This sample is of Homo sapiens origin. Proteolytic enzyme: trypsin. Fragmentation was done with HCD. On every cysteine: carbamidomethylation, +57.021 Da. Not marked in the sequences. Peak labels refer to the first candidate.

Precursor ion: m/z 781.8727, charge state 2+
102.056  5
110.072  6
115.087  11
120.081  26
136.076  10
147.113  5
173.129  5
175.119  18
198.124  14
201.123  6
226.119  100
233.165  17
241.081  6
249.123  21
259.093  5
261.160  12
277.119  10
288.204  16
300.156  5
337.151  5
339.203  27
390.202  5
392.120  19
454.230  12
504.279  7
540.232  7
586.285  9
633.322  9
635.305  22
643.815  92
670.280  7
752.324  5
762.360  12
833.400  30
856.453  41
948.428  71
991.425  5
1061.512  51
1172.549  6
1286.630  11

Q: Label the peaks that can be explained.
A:
imm(E)	102.056
imm(F)	120.081
y(1)	175.119
internal PQ-CO	198.124
internal PQ	226.119
internal EE-H2O	241.081
a(2)	249.123
internal EE	259.093
b(2)	277.119
y(2)	288.204
internal IN[Deamidated]A	300.156
internal PQI	339.203
internal PQIN[Deamidated]	454.230
y(4)	504.279
y(10)-H2O^2	586.285
y(5)	633.322
y(11)-NH3^2	635.305
y(11)^2	643.815
y(6)	762.360
y(7)	833.400
y(8)	948.428
y(9)	1061.512
y(10)-NH3	1172.549
y(11)	1286.630

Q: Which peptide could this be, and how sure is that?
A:
1. FEPQIN[Deamidated]AEESEIR | 99%

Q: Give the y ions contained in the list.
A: y1, y2, y4, y5, y6, y7, y8, y9 and y11.

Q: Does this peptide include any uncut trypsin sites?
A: None present.